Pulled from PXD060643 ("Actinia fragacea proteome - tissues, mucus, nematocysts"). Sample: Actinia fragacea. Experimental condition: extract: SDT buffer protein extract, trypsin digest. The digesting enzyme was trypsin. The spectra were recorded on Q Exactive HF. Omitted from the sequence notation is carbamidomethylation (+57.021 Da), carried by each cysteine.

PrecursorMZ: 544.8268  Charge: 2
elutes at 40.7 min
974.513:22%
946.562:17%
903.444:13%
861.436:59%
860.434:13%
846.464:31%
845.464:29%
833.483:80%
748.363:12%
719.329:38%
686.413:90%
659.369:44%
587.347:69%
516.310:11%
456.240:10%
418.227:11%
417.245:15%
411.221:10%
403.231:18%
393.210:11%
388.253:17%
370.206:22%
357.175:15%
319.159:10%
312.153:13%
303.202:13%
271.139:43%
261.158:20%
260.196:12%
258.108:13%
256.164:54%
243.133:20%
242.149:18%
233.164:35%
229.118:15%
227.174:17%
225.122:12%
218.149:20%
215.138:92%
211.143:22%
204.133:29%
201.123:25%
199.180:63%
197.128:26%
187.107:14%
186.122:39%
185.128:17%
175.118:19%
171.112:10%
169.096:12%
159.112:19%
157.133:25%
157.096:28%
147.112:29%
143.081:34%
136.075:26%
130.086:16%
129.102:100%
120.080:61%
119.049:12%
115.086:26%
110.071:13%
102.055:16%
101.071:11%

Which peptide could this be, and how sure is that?
AALFVAQAVAK
P(correct): 99%
Other candidates: none

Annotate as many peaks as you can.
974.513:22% [unassigned]
946.562:17% [y9]
903.444:13% [unassigned]
861.436:59% [unassigned]
860.434:13% [unassigned]
846.464:31% [unassigned]
845.464:29% [unassigned]
833.483:80% [y8]
748.363:12% [unassigned]
719.329:38% [unassigned]
686.413:90% [y7]
659.369:44% [unassigned]
587.347:69% [y6]
516.310:11% [y5]
456.240:10% [unassigned]
418.227:11% [unassigned]
417.245:15% [y8++]
411.221:10% [unassigned]
403.231:18% [b4]
393.210:11% [unassigned]
388.253:17% [y4]
370.206:22% [int VAQA]
357.175:15% [unassigned]
319.159:10% [unassigned]
312.153:13% [unassigned]
303.202:13% [unassigned]
271.139:43% [int AQA]
261.158:20% [unassigned]
260.196:12% [unassigned]
258.108:13% [unassigned]
256.164:54% [b3]
243.133:20% [unassigned]
242.149:18% [int AVA]
233.164:35% [unassigned]
229.118:15% [unassigned]
227.174:17% [unassigned]
225.122:12% [unassigned]
218.149:20% [y2]
215.138:92% [unassigned]
211.143:22% [unassigned]
204.133:29% [unassigned]
201.123:25% [y2-NH3]
199.180:63% [unassigned]
197.128:26% [unassigned]
187.107:14% [unassigned]
186.122:39% [unassigned]
185.128:17% [unassigned]
175.118:19% [unassigned]
171.112:10% [unassigned]
169.096:12% [unassigned]
159.112:19% [unassigned]
157.133:25% [unassigned]
157.096:28% [unassigned]
147.112:29% [y1]
143.081:34% [b2]
136.075:26% [unassigned]
130.086:16% [y1-NH3]
129.102:100% [y1-H2O]
120.080:61% [immonium F]
119.049:12% [unassigned]
115.086:26% [a2]
110.071:13% [unassigned]
102.055:16% [unassigned]
101.071:11% [immonium Q]

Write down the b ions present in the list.
b2, b3 and b4.